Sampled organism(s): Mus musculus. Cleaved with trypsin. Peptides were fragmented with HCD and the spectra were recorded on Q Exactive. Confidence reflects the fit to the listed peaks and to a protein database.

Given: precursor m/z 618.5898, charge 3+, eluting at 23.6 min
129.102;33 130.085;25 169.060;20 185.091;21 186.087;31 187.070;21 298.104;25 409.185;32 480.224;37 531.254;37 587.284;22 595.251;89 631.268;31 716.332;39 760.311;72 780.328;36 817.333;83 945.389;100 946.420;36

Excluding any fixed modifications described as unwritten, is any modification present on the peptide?
Yes. Present: oxidation on M14.

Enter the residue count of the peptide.
It has 16 residues.

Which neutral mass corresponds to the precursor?
Subtract 1.00728 from the m/z and multiply the result by 3: 1852.748 Da.

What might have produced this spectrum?
SREEEEGQEGQDAM(ox)SR (0.99)

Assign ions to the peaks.
y3 = 409.19; y4 = 480.22; y5 = 595.25; y7 = 780.33; b5 = 631.27; b6 = 760.31; b7 = 817.33; b8 = 945.39; y5-CH4SO = 531.25; y7-CH4SO = 716.33; internal EG-H2O = 169.06; internal GQ = 186.09; internal EG = 187.07

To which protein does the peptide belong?
Protein unc-13 homolog A (Unc13a, Q4KUS2), residues 440 to 455.

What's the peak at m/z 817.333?
The ion b7 accounts for m/z 817.333: the first 7 residues (SREEEEG), charge 1+.